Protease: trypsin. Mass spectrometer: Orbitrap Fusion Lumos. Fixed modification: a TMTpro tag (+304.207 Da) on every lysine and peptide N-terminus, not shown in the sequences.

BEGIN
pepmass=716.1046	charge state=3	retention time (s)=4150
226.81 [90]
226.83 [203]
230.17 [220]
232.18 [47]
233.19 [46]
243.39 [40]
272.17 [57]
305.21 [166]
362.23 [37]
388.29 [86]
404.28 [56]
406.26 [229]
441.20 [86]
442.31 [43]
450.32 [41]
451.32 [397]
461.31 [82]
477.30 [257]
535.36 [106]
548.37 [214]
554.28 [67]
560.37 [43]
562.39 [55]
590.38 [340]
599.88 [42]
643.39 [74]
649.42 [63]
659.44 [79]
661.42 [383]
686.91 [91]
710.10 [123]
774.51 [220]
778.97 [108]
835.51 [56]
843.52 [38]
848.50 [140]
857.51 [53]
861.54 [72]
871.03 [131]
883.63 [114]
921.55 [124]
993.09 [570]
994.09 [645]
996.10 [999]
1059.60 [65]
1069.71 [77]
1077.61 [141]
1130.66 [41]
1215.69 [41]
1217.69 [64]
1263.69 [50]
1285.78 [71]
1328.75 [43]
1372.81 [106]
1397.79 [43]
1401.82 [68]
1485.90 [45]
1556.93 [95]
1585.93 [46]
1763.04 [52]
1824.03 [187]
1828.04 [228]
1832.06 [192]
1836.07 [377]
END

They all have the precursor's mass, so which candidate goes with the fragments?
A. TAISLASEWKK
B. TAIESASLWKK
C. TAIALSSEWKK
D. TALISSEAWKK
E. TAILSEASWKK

Best fit: C
Totals of matched b and y ions: 19 for A, 15 for B, 24 for C, 15 for D and 15 for E.

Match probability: 0.99
Assigned peaks:
  451.32 y1
  661.42 b4
  590.38 b3
  477.30 b2
  406.26 b1
  774.51 b5
  305.21 cleaved tag
  1077.61 b8
  848.50 b10++
  871.03 y10++
  710.10 p-H2O+++
  883.63 y2
  778.97 y8++
  535.36 y3++
  1372.81 y6
  1556.93 y8
  686.91 y6++
  1069.71 y3
  643.39 y5++
  861.54 b6
  1285.78 y5
  1059.60 b8-H2O
  835.51 y9++
  562.39 a3
  1263.69 b9
  1485.90 y7
  442.31 y2++
  599.88 y4++
  843.52 b6-H2O